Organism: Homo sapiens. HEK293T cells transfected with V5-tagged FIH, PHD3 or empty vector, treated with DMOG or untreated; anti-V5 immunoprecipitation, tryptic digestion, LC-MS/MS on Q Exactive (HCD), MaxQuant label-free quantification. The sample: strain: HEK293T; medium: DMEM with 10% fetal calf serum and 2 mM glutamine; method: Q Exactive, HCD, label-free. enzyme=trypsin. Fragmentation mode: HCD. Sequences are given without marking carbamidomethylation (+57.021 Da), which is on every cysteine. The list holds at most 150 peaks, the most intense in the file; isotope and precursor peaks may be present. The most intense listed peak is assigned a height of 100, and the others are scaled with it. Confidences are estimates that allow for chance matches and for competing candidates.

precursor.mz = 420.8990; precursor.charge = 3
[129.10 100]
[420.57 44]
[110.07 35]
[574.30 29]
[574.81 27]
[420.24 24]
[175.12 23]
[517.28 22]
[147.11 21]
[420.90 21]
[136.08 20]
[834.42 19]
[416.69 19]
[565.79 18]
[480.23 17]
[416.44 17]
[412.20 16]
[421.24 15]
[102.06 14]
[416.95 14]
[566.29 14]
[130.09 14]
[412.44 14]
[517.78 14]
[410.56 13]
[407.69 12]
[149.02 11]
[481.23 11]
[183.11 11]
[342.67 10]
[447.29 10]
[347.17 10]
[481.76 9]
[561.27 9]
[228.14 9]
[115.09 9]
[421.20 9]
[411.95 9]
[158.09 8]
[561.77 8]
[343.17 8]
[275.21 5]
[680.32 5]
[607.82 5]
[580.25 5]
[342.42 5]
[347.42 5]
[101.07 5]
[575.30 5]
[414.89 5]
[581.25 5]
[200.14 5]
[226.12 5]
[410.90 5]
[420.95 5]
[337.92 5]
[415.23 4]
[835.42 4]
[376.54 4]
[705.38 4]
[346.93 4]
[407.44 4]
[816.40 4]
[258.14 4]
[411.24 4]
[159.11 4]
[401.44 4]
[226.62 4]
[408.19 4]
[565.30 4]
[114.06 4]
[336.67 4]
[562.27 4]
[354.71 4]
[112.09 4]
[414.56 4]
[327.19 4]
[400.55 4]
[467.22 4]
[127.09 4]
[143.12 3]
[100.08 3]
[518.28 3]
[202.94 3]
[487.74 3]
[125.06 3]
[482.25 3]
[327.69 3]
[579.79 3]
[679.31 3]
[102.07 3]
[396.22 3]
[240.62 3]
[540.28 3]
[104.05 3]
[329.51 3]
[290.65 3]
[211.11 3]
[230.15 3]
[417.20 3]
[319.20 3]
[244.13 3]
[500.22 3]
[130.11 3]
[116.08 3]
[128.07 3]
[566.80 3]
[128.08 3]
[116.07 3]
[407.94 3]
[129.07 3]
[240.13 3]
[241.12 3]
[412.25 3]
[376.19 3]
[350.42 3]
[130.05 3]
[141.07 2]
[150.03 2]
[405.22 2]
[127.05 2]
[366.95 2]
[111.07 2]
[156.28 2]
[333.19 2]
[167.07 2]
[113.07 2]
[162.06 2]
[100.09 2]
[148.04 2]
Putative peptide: LNAKEEEATKK
P(correct): 99%
PTMs: none
Chemical formula: C53H93N15O20
Calculated mass: 1259.6721 Da
Bond coverage: 8 of 10
Protein's organism: Homo sapiens
Observed mass: 1259.675 Da
Matched peaks: imm. E (102.06); y1-H2O (129.10); y1-NH3 (130.09); y1-H2O+i (130.11); y1 (147.11); a2 (200.14); b2-NH3 (211.11); b2 (228.14); y2 (275.21); parent-H2O³⁺ (414.89); parent-H2O³⁺+i (415.23); parent³⁺ (420.90); y4 (447.29); y8²⁺ (481.76); y9²⁺ (517.28); y9²⁺+i (517.78); y9²⁺+2i (518.28); y10-H2O²⁺ (565.30); y10-NH3²⁺ (565.79); y10-NH3²⁺+i (566.29); y10-NH3²⁺+2i (566.80); y10²⁺ (574.30); y10²⁺+i (574.81); y6 (705.38); y7-H2O (816.40); y7 (834.42); y7+i (835.42)